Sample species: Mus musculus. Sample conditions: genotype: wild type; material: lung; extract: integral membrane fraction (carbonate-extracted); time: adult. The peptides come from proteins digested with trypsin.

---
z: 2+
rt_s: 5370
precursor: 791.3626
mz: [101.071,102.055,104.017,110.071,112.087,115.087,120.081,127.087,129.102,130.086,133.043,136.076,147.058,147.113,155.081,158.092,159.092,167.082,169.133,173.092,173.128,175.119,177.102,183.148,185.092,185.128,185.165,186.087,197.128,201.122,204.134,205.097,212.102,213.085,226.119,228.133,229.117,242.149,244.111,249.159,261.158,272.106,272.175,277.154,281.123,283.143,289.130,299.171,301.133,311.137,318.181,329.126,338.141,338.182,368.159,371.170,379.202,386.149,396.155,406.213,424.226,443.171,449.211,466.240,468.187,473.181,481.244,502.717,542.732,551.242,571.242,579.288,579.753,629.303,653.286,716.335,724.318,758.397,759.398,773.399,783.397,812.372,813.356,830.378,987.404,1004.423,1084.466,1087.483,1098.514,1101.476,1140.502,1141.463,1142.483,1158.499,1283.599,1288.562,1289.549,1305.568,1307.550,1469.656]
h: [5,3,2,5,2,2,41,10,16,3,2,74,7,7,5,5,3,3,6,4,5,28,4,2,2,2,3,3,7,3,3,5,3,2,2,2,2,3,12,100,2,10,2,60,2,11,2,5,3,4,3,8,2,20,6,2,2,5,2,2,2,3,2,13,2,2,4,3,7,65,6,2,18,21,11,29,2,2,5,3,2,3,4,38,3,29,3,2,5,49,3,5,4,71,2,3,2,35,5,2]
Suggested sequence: LYFGPC[Propionamide]NSYQYR (high)
Modified residues: propionamide on C6; Theoretical neutral mass: 1580.7082 Da; Matched intensity: 82%; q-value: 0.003; From protein: Dimethylaniline monooxygenase [N-oxide-forming] 2 (Fmo2, Q8K2I3); Observed mass: 1580.711 Da; Order taken from the database: L1-Y2
Peaks accounted for:
mz,ion
175.119,y1
338.182,y2
466.240,y3
629.303,y4
716.335,y5
830.378,y6
1004.423,y7
502.717,y7++
1101.476,y8
551.242,y8++
1158.499,y9
579.753,y9++
1305.568,y10
653.286,y10++
277.154,b2
424.226,b3
481.244,b4
158.092,y1-NH3
449.211,y3-NH3
812.372,y6-H2O
813.356,y6-NH3
987.404,y7-NH3
542.732,y8-NH3++
1141.463,y9-NH3
571.242,y9-NH3++
406.213,b3-H2O
249.159,a2
127.087,GP-CO internal
155.081,GP internal
177.102,FG-CO internal
205.097,FG internal
244.111,PC[Propionamide]-CO internal
272.106,PC[Propionamide] internal
283.143,YF-CO internal
311.137,YF internal
329.126,GPC[Propionamide] internal
368.159,YFG internal
386.149,PC[Propionamide]N internal
443.171,GPC[Propionamide]N internal
473.181,PC[Propionamide]NS internal
101.071,immonium Q
112.087,immonium R-NH3
120.081,immonium F
136.076,immonium Y